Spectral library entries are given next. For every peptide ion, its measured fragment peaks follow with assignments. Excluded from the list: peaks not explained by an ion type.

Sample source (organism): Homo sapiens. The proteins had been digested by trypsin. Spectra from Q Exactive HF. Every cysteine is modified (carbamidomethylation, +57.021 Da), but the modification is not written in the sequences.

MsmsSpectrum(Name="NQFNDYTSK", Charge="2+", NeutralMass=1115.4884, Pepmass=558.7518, MZ=np.array([84.045, 84.081, 87.055, 88.040, 120.080, 129.102, 130.086, 136.076, 147.112, 226.082, 234.145, 243.109, 335.191, 498.251, 613.280, 710.302, 727.324, 874.387]), intensity=np.array([359, 719, 692, 283, 420, 999, 272, 476, 456, 401, 231, 396, 327, 257, 209, 144, 461, 355]), label=["imm. Q-NH3", "imm. K-NH3", "a1", "imm. D", "imm. F", "y1-H2O", "y1-NH3", "imm. Y", "y1", "b2-NH3", "y2", "b2", "y3", "y4", "y5", "y6-NH3", "y6", "y7"])
Match confidence: very high, 99%